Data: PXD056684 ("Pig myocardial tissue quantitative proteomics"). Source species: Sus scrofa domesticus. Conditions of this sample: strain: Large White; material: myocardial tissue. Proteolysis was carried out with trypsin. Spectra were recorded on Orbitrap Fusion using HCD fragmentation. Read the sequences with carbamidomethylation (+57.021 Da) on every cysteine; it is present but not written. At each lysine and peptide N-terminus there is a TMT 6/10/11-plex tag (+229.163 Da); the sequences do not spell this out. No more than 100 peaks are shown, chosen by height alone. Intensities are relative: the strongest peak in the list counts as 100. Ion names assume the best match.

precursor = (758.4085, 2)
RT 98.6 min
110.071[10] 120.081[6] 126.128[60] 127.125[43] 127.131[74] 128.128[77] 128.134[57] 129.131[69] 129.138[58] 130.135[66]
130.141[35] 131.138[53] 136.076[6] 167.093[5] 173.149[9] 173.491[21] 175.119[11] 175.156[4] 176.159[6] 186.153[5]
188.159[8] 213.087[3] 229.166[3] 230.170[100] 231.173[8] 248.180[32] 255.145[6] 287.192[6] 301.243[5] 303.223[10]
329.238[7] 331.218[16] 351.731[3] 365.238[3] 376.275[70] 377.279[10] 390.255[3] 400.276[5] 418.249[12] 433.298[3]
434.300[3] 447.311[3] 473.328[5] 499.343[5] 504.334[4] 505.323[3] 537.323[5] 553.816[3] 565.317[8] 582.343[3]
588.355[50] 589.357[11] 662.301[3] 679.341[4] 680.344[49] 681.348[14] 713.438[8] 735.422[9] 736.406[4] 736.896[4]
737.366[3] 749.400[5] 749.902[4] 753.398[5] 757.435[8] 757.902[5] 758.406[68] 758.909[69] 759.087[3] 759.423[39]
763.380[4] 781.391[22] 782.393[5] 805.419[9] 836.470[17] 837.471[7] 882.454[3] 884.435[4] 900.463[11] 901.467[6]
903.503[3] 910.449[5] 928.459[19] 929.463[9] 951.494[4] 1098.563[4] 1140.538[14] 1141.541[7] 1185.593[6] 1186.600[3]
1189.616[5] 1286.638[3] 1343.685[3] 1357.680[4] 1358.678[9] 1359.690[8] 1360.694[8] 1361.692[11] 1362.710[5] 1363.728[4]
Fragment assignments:
376.275 y1 +K
588.355 y3 +PD
735.422 y4 +F
836.470 y5 +T
951.494 y6 +D
1098.563 y7 +F
1185.593 y8 +S
331.218 b1 +T
418.249 b2 +S
565.317 b3 +F
680.344 b4 +D
781.391 b5 +T
928.459 b6 +F
1140.538 b8 +PD
763.380 b5-18
910.449 b6-18
303.223 a1
390.255 a2
537.323 a3
753.398 a5
900.463 a6
749.400 prec-18^2
758.406 prec^2
213.087 internal-PD
120.081 Imm-F
230.170 cleaved tag
126.128 reporter
127.125 reporter
127.131 reporter
128.128 reporter
128.134 reporter
129.131 reporter
129.138 reporter
130.135 reporter
130.141 reporter
131.138 reporter
231.173 cleaved tag isotope
377.279 y1 isotope
589.357 y3 isotope
681.348 b4 isotope
749.902 prec-18^2 isotope
758.909 prec^2 isotope
782.393 b5 isotope
837.471 y5 isotope
901.467 a6 isotope
929.463 b6 isotope
1141.541 b8 isotope
1186.600 y8 isotope
First choice: TSFDTFPDK (99%)
Modified residues: only the fixed ones | Chemical formula: C64[13C]8H108N12[15N]2O21 | Calculated monoisotopic mass: 1514.8023 Da | Share of listed intensity explained: 79% | Backbone bonds with an ion: 7 of 8 | Measured neutral mass: 1514.802 Da